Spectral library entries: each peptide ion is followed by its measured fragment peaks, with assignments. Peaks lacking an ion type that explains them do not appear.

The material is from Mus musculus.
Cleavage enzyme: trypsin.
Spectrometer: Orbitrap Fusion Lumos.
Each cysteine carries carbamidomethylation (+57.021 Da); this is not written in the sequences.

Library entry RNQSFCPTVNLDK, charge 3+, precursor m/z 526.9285
120.082 100 imm F
129.103 69 y1-H2O
130.087 21 y1-NH3
133.044 55 imm C(cam)
147.114 31 y1
234.620 10 b4-H2O++
243.624 6 b4++
393.723 22 y7++
399.213 8 b3
468.235 26 b4-H2O
486.245 60 b4
489.268 10 y4
588.338 20 y5
605.315 28 a5
633.310 94 b5
640.336 18 internal PTVNLD
689.380 9 y6
768.427 19 y7-H2O
786.441 83 y7
946.465 7 y8
Certainty: very high

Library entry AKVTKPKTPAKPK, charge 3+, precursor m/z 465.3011
129.103 100 y1-H2O
130.087 3 y1-NH3
147.113 9 y1
183.113 2 b2-NH3
200.140 18 b2
226.156 14 y2-H2O
244.166 20 y2
256.167 2 b5-NH3++
270.680 6 y5++
297.193 6 internal PAK
299.210 2 b3
372.260 2 y3
441.627 5 y12+++
540.352 16 y5
548.350 8 y10++
589.376 3 y11-NH3++
597.886 28 y11++
623.390 7 y6-H2O
641.400 5 y6
866.552 20 y8
951.598 6 b9
Certainty: very high

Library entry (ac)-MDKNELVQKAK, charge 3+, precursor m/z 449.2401
129.103 100 y1-H2O
130.087 15 y1-NH3
146.064 24 a1
147.114 23 y1
174.059 14 b1
201.124 11 y2-NH3
218.151 18 y2
346.246 20 y3
456.298 19 y4-H2O
457.281 27 y4-NH3
474.307 39 y4
487.216 11 internal DKNE
531.226 9 b4
573.378 44 y5
586.838 20 y10++
660.269 50 b5
686.459 9 y6
929.543 10 y8
Certainty: high